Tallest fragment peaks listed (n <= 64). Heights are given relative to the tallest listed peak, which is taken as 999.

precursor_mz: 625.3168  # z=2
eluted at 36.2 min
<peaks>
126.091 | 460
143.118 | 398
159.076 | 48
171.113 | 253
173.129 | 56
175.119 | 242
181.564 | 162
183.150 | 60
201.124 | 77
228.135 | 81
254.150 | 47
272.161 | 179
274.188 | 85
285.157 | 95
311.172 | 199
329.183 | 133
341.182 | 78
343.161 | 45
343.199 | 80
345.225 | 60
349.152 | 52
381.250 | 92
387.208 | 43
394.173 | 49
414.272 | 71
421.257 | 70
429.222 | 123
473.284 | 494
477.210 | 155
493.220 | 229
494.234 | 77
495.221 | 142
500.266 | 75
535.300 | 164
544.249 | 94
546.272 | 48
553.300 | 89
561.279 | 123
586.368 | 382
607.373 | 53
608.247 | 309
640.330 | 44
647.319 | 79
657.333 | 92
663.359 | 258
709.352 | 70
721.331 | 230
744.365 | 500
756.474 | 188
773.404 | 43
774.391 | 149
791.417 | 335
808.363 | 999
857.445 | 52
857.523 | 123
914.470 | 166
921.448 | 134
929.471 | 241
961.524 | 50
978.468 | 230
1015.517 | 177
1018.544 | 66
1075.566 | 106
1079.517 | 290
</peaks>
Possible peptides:
- AVTGISLDGM[Oxidation]NR | 0.99
Modified residues: oxidation on M10
Formula: C50H88N16O19S
Theoretical neutral mass: 1248.6132 Da
Precursor error: +4.6 ppm
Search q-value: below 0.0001
Neutral mass: 1248.619 Da
Annotated peaks:
<peaks>
126.091 | 460 <?>
143.118 | 398 <a2>
159.076 | 48 <?>
171.113 | 253 <b2>
173.129 | 56 <?>
175.119 | 242 <y1>
181.564 | 162 <?>
183.150 | 60 <?>
201.124 | 77 <?>
228.135 | 81 <?>
254.150 | 47 <b3-H2O>
272.161 | 179 <b3>
274.188 | 85 <?>
285.157 | 95 <?>
311.172 | 199 <b4-H2O>
329.183 | 133 <b4>
341.182 | 78 <?>
343.161 | 45 <?>
343.199 | 80 <?>
345.225 | 60 <?>
349.152 | 52 <?>
381.250 | 92 <?>
387.208 | 43 <?>
394.173 | 49 <?>
414.272 | 71 <?>
421.257 | 70 <?>
429.222 | 123 <y4-CH4SO>
473.284 | 494 <?>
477.210 | 155 <?>
493.220 | 229 <y4>
494.234 | 77 <?>
495.221 | 142 <?>
500.266 | 75 <?>
535.300 | 164 <?>
544.249 | 94 <y5-CH4SO>
546.272 | 48 <?>
553.300 | 89 <?>
561.279 | 123 <?>
586.368 | 382 <?>
607.373 | 53 <?>
608.247 | 309 <y5>
640.330 | 44 <?>
647.319 | 79 <?>
657.333 | 92 <y6-CH4SO>
663.359 | 258 <?>
709.352 | 70 <?>
721.331 | 230 <y6>
744.365 | 500 <y7-CH4SO>
756.474 | 188 <?>
773.404 | 43 <?>
774.391 | 149 <?>
791.417 | 335 <?>
808.363 | 999 <y7>
857.445 | 52 <y8-CH4SO>
857.523 | 123 <?>
914.470 | 166 <y9-CH4SO>
921.448 | 134 <y8>
929.471 | 241 <?>
961.524 | 50 <?>
978.468 | 230 <y9>
1015.517 | 177 <y10-CH4SO>
1018.544 | 66 <?>
1075.566 | 106 <?>
1079.517 | 290 <y10>
</peaks>

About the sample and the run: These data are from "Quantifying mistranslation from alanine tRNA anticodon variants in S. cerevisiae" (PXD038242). The sample was sourced from Saccharomyces cerevisiae. Recorded for this sample: material: cells; medium: medium lacking leucine and uracil. Protease for the digest: trypsin. Instrument = Orbitrap Eclipse; fragmentation = HCD.